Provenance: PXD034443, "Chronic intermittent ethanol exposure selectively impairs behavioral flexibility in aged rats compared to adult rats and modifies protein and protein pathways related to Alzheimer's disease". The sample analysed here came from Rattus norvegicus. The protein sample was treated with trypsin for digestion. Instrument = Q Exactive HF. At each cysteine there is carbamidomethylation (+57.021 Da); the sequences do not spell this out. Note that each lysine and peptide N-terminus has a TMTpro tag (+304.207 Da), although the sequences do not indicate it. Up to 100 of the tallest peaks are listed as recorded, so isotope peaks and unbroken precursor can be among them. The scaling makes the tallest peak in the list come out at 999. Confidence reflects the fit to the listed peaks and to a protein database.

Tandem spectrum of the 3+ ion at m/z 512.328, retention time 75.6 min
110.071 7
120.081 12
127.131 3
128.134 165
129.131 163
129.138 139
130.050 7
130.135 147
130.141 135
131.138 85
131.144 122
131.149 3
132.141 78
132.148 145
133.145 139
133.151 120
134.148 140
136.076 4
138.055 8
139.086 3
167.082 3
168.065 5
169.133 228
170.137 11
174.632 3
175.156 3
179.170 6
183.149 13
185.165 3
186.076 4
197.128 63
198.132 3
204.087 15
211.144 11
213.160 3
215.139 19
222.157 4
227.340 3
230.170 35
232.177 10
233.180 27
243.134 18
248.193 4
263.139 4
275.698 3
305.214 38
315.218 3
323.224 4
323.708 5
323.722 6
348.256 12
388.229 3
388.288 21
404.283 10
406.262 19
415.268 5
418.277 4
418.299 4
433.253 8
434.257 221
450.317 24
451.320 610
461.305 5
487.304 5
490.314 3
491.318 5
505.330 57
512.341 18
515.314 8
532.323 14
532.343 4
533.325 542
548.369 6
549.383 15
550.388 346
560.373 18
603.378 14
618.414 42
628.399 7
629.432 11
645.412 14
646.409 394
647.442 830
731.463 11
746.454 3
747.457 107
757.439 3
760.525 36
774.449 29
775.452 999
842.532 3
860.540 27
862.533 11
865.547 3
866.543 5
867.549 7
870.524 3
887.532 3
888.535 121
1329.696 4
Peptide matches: {"EVIELPVK": "99%"}
Mods: only the fixed ones
Molecular formula: C59[13C]14H125N11[15N]4O19
Theoretical neutral mass: 1533.9627 Da
Bond coverage: 7 of 7
Precursor neutral mass: 1533.962 Da
Residues the ladder does not order: none
Marked peaks:
775.452: b4
647.442: y3
451.320: y1
533.325: b2
646.409: b3
550.388: y2
169.133: internal PV-CO
434.257: b1
128.134: reporter ion
129.131: reporter ion
130.135: reporter ion
132.148: reporter ion
134.148: reporter ion
133.145: reporter ion
129.138: reporter ion
130.141: reporter ion
131.144: reporter ion
888.535: b5
133.151: reporter ion
747.457: a4
131.138: reporter ion
132.141: reporter ion
197.128: internal PV
505.330: a2
618.414: a3
305.214: intact tag
760.525: y4
860.540: a5
215.139: internal IE-CO
406.262: a1
243.134: internal IE
183.149: internal LP-CO
170.137: internal PV-CO 13C
211.144: internal LP
629.432: y3-H2O
515.314: b2-H2O
628.399: b3-H2O
757.439: b4-H2O
213.160: internal VI
870.524: b5-H2O
198.132: internal PV 13C
275.698: y2²⁺
127.131: reporter ion
185.165: internal VI-CO
131.149: reporter ion